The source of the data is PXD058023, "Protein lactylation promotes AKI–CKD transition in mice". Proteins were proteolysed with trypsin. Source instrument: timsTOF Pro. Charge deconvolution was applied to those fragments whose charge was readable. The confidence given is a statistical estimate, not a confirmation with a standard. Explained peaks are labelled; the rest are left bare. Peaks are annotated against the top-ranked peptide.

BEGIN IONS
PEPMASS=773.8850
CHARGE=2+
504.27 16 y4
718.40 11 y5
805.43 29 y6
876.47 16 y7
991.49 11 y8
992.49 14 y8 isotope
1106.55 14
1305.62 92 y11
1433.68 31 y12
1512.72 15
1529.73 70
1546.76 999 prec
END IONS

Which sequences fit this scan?
LQAENDASK(+86.04)EEVK
Confidence in the match: fairly confident

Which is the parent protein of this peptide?
Kinesin-1 heavy chain (Kif5b, Q61768), residues 477 to 489.

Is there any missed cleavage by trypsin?
There are none.

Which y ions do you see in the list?
y4, y5, y6, y7, y8, y11 and y12.

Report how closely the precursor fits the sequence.
Computed m/z 773.8834, giving +2.1 ppm error.